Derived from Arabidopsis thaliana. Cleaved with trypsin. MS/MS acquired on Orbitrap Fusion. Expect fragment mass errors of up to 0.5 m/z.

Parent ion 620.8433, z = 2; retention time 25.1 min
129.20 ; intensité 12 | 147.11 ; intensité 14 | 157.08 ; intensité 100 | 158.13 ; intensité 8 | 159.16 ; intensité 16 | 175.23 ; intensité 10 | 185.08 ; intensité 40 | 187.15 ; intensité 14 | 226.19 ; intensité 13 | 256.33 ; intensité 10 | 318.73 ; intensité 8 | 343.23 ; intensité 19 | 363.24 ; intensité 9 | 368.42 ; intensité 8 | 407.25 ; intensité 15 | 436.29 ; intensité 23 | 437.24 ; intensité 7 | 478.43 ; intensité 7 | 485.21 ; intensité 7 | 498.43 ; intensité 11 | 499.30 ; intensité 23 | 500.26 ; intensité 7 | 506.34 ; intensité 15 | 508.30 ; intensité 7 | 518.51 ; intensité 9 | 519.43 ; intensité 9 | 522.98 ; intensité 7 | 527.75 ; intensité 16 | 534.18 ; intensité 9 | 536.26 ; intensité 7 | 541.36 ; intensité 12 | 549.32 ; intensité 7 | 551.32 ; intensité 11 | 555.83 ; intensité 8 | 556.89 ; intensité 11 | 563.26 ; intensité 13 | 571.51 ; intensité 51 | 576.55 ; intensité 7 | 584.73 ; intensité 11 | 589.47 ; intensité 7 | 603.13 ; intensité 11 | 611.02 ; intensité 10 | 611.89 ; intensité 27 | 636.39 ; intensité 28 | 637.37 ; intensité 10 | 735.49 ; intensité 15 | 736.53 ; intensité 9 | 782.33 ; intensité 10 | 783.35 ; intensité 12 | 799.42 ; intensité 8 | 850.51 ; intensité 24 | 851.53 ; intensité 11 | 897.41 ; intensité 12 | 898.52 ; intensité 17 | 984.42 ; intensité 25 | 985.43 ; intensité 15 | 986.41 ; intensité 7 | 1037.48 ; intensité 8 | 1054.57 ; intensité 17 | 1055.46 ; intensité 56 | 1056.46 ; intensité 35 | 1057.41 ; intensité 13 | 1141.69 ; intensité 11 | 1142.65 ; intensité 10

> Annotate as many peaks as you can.
147.11 = y1, 343.23 = y3, 499.30 = y4, 636.39 = y5, 318.73 = y5²⁺, 735.49 = y6, 368.42 = y6²⁺, 850.51 = y7, 1054.57 = y9, 527.75 = y9²⁺, 1141.69 = y10, 571.51 = y10²⁺, 187.15 = b2, 506.34 = b5, 898.52 = b8, 498.43 = b9²⁺, 129.20 = y1-H2O, 1037.48 = y9-NH3, 226.19 = b3-H2O, 159.16 = a2, 363.24 = a4, 611.89 = prec-H2O²⁺, 500.26 = y4 iso1, 637.37 = y5 iso1, 851.53 = y7 iso1, 1142.65 = y10 iso1

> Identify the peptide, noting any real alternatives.
1. VSGFDVHRPVK (confident)